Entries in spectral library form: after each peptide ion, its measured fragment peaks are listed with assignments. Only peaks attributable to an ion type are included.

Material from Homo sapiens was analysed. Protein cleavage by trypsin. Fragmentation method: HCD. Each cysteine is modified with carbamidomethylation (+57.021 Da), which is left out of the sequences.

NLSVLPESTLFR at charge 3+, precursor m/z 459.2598
mz:623.356 int:1000 <y5>
mz:200.141 int:937 <a2>
mz:297.158 int:500 <b3-H2O>
mz:228.136 int:435 <b2>
mz:322.190 int:426 <y2>
mz:435.275 int:414 <y3>
mz:396.227 int:390 <b4-H2O>
mz:227.104 int:355 <int(PE)>
mz:536.323 int:326 <y4>
mz:175.120 int:315 <y1>
mz:159.114 int:313 <int(SV-CO)>
mz:187.109 int:309 <int(SV)>
mz:849.452 int:309 <y7>
mz:752.399 int:280 <y6>
mz:199.109 int:277 <int(PE-CO)>
mz:734.388 int:258 <y6-H2O>
mz:416.224 int:176 <y7-H2O^2>
mz:282.183 int:172 <int(LSV-H2O)>
mz:831.441 int:163 <y7-H2O>
mz:305.163 int:152 <y2-NH3>
mz:425.230 int:138 <y7^2>
mz:527.323 int:124 <b5>
mz:509.312 int:105 <b5-H2O>
mz:211.109 int:96 <b2-NH3>
mz:510.301 int:95 <b5-NH3>
mz:605.345 int:78 <y5-H2O>
mz:414.238 int:78 <b4>
mz:314.137 int:68 <int(PES)>
mz:120.082 int:65 <immonium F>
mz:296.126 int:65 <int(PES-H2O)>
mz:300.194 int:65 <int(LSV)>
mz:158.094 int:60 <y1-NH3>
mz:315.170 int:51 <b3>
mz:418.248 int:45 <y3-NH3>
mz:211.145 int:44 <int(LP)>
mz:303.176 int:36 <y5-H2O^2>
mz:962.534 int:36 <y8>
mz:189.088 int:35 <int(ST)>
mz:499.327 int:34 <a5>
Probability: 99%

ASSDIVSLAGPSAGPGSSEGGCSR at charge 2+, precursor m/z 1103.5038
mz:1362.574 int:1000 <y15>
mz:1433.612 int:682 <y16>
mz:1305.550 int:656 <y14>
mz:1050.427 int:473 <y11>
mz:1085.550 int:328 <b12>
mz:1633.714 int:296 <y18>
mz:993.403 int:281 <y10>
mz:474.219 int:255 <b5>
mz:1094.511 int:180 <prec-H2O^2>
mz:175.119 int:180 <y1>
mz:361.135 int:175 <b4>
mz:1546.691 int:170 <y17>
mz:1732.781 int:159 <y19>
mz:573.289 int:98 <b6>
mz:173.128 int:97 <int(SL-CO)>
mz:536.226 int:97 <y5>
mz:642.310 int:86 <b7-H2O>
mz:446.223 int:85 <a5>
mz:755.388 int:73 <b8-H2O>
mz:201.123 int:70 <int(SL)>
mz:555.280 int:62 <b6-H2O>
mz:660.324 int:57 <b7>
mz:1344.565 int:57 <y15-H2O>
mz:773.399 int:51 <b8>
mz:316.151 int:50 <int(SDI)>
Probability: 99%

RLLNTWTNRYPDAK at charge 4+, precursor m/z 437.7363
mz:218.150 int:1000 <y2>
mz:159.092 int:784 <immonium W>
mz:129.102 int:703 <y1-H2O>
mz:497.319 int:519 <b4>
mz:147.113 int:466 <y1>
mz:136.076 int:377 <immonium Y>
mz:270.192 int:372 <b2>
mz:383.276 int:354 <b3>
mz:482.745 int:312 <y8^2>
mz:130.086 int:309 <y1-NH3>
mz:598.366 int:272 <b5>
mz:570.374 int:160 <a5>
mz:355.281 int:139 <a3>
mz:200.139 int:135 <y2-H2O>
mz:430.230 int:128 <y4>
mz:242.198 int:122 <a2>
mz:580.353 int:109 <b5-H2O>
mz:213.086 int:100 <int(PD)>
mz:372.198 int:92 <int(TNR)>
mz:201.123 int:89 <y2-NH3>
mz:575.784 int:76 <y9^2>
mz:469.326 int:72 <a4>
mz:480.291 int:60 <b4-NH3>
Probability: 99%

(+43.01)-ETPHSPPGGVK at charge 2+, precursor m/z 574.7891
mz:554.330 int:1000 <y6>
mz:641.362 int:824 <y7>
mz:235.119 int:620 <int(PH)>
mz:173.056 int:466 <b1>
mz:438.240 int:432 <y9^2>
mz:389.714 int:418 <y8^2>
mz:147.113 int:347 <y1>
mz:778.421 int:238 <y8>
mz:457.276 int:215 <y5>
mz:875.473 int:213 <y9>
mz:130.086 int:203 <y1-NH3>
mz:129.102 int:194 <y1-H2O>
mz:207.124 int:190 <int(PH-CO)>
mz:429.235 int:167 <y9-H2O^2>
mz:380.709 int:162 <y8-H2O^2>
mz:623.351 int:145 <y7-H2O>
mz:595.247 int:137 <b5>
mz:145.061 int:122 <a1>
mz:225.098 int:120 <int(HS)>
mz:408.224 int:114 <int(PPGGV)>
mz:274.103 int:100 <b2>
mz:508.215 int:97 <b4>
mz:256.093 int:76 <b2-H2O>
mz:322.150 int:66 <int(PHS)>
mz:185.092 int:65 <int(SP)>
mz:246.181 int:58 <y2>
mz:903.397 int:57 <b9>
mz:567.250 int:56 <a5>
mz:360.224 int:54 <y4>
mz:353.145 int:53 <b3-H2O>
mz:419.204 int:46 <int(PHSP)>
mz:488.763 int:44 <y10^2>
mz:760.410 int:42 <y8-H2O>
mz:157.098 int:41 <int(GV)>
Probability: 99%

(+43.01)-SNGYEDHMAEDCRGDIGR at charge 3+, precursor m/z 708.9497
mz:417.206 int:1000 <y7^2>
mz:345.224 int:516 <y3>
mz:830.844 int:305 <y14^2>
mz:640.278 int:239 <y11^2>
mz:766.319 int:227 <y13^2>
mz:227.066 int:223 <int(ED-H2O)>
mz:574.759 int:205 <y10^2>
mz:1292.440 int:153 <b11>
mz:245.077 int:134 <int(ED)>
mz:627.592 int:131 <y16^3>
mz:703.279 int:119 <prec-NH3^3>
mz:175.119 int:117 <y1>
mz:474.720 int:92 <y8^2>
mz:940.886 int:91 <y16^2>
mz:1048.365 int:89 <b9>
mz:489.188 int:87 <int(DCRG)>
mz:465.160 int:86 <int(GYED)>
mz:193.096 int:83 <int(GY-CO)>
mz:822.337 int:81 <y14-NH3^2>
mz:912.376 int:71 <y15^2>
mz:833.408 int:70 <y7>
mz:702.943 int:68 <prec-H2O^3>
mz:517.273 int:68 <y5>
mz:821.841 int:66 <y14-H2O^2>
mz:890.811 int:55 <b15^2>
mz:977.329 int:53 <b8>
mz:608.587 int:52 <y15^3>
mz:221.091 int:40 <int(GY)>
mz:253.093 int:39 <int(DH)>
mz:539.239 int:39 <y9^2>
mz:158.092 int:37 <y1-NH3>
mz:173.056 int:33 <int(GD)>
mz:1177.415 int:29 <b10>
mz:1274.429 int:28 <b11-H2O>
Probability: 99%